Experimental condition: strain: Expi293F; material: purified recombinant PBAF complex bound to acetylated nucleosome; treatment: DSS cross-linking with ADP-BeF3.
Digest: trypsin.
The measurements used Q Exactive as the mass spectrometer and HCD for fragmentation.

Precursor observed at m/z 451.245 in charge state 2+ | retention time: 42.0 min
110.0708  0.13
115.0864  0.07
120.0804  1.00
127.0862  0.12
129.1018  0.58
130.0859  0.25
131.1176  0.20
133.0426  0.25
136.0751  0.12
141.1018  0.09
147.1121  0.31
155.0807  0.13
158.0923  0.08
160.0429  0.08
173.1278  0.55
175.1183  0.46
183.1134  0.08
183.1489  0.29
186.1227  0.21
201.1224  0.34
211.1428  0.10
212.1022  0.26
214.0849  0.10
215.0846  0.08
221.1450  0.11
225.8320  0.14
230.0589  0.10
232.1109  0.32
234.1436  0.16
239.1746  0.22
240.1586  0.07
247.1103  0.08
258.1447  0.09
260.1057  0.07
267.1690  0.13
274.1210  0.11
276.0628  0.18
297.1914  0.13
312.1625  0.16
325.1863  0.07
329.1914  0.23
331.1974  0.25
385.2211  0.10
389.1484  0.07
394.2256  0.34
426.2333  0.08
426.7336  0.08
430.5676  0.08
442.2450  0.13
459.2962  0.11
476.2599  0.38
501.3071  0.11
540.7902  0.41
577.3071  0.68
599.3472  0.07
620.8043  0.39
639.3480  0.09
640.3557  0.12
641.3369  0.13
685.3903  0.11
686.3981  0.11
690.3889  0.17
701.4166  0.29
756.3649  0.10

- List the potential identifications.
  GGPLTFPGR (confident, 99%)

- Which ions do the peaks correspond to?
  - 120.0804: Imm-F
- 158.0923: y1-NH3
- 175.1183: y1
- 212.1022: b3
- 297.1914: a4
- 312.1625: y3-NH3
- 325.1863: b4
- 329.1914: y3
- 385.2211: y7-H2O^2
- 394.2256: y7^2
- 426.2333: b5
- 442.2450: prec-H2O^2
- 476.2599: y4
- 577.3071: y5
- 690.3889: y6